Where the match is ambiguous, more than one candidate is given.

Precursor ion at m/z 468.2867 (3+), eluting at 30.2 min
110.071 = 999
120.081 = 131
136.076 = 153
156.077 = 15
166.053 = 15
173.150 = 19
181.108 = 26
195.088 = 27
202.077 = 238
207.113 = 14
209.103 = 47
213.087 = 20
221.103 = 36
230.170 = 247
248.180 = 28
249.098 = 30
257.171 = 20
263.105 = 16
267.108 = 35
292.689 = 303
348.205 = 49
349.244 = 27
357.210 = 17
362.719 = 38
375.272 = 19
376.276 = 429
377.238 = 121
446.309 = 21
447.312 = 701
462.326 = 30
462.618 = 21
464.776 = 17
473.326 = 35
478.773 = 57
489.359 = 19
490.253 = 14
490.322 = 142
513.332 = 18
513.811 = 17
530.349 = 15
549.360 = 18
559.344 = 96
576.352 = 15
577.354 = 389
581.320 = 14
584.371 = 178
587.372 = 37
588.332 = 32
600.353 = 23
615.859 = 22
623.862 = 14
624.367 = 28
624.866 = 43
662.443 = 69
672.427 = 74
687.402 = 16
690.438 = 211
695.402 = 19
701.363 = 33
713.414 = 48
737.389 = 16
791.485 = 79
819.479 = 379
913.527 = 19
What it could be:
  (+229.16)-FISLEHAK(+229.16) (confidence 50%)
  (+229.16)-FISIEHAK(+229.16) (confidence 50%)
These differ only by I and L, which have the same mass.
Observed mass: 1401.838 Da
Ions assigned (first sequence):
- imm. H, 110.071
- imm. F, 120.081
- int. HA-CO, 181.108
- int. HA, 209.103
- whole tag, 230.170
- int. EH-H2O, 249.098
- int. EH, 267.108
- y3 2+, 292.689
- y4-H2O 2+, 348.205
- a1, 349.244
- y4 2+, 357.210
- y1, 376.276
- b1, 377.238
- y2, 447.312
- a2, 462.326
- b6 2+, 478.773
- b2, 490.322
- y7 2+, 513.811
- a3, 549.360
- b3-H2O, 559.344
- b3, 577.354
- y3, 584.371
- a4, 662.443
- b4-H2O, 672.427
- b4, 690.438
- y4-H2O, 695.402
- y4, 713.414
- a5, 791.485
- b5, 819.479
- y6, 913.527

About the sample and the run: This sample is of Chryseobacterium sp. P567 origin. A doxycycline-degrading bacterium, Chryseobacterium sp. WX1, was studied to understand the molecular basis of doxycycline degradation. Cells were grown in triplicate in degradation medium with or without doxycycline (50 mg/L) for 24 h, and proteomes were compared by TMT-labelled quantitative proteomics, with the pooled TMT sample fractionated into 14 runs. Conditions of this sample: strain: WX1; material: cells; time: 24 h; medium: doxycycline degradation medium. The proteins underwent trypsin digestion. Instrument and fragmentation method: Orbitrap Exploris 480, HCD.